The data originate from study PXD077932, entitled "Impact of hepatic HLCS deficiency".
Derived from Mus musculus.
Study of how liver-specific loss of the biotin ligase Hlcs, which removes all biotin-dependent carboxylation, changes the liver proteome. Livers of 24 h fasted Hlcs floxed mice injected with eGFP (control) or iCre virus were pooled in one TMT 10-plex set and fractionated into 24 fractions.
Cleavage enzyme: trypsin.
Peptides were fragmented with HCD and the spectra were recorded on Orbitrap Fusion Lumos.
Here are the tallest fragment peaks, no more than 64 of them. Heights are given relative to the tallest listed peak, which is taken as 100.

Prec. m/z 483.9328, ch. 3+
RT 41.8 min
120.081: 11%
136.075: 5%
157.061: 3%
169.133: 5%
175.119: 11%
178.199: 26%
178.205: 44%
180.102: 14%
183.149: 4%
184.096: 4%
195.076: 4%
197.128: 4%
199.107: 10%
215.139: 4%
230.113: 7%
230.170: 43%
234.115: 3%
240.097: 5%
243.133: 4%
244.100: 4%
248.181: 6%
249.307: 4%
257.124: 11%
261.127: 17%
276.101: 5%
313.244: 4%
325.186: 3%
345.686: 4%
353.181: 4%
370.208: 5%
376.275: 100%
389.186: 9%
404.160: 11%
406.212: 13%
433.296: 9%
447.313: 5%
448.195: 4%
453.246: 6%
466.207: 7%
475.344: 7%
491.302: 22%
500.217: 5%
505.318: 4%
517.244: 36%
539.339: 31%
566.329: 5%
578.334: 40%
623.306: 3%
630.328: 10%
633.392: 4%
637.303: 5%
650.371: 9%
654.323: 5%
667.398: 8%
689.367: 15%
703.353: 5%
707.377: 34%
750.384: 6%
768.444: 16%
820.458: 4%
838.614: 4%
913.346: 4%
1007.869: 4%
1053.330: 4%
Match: LM(+15.99)QQLLESDK(+229.16) (99%)
Formula: C59[13C]4H109N14[15N]O21S
Explained intensity: 54%
Bonds covered: 8 of 9
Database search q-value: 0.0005
Source protein: Stalled ribosome sensor GCN1 (Gcn1, E9PVA8)
Location: 1381-1390
Protein's organism: Mus musculus
Measured neutral mass: 1448.777 Da
Stretches of unproven order: L1-M2
Assignments:
m/z 376.275: y(1)
m/z 230.170: whole tag
m/z 578.334: y(3)
m/z 517.244: b(4)
m/z 707.377: y(4)
m/z 491.302: y(2)
m/z 261.127: b(2)
m/z 689.367: y(4)-H2O
m/z 257.124: int. QQ
m/z 404.160: int. M(+15.99)QQ
m/z 630.328: b(5)
m/z 389.186: b(3)
m/z 453.246: b(4)-CH4SO
m/z 370.208: int. QQL
m/z 566.329: b(5)-CH4SO
m/z 500.217: b(4)-NH3
m/z 276.101: int. M(+15.99)Q
m/z 820.458: y(5)
m/z 215.139: int. LE-CO
m/z 197.128: b(2)-CH4SO
m/z 243.133: int. LE
m/z 325.186: b(3)-CH4SO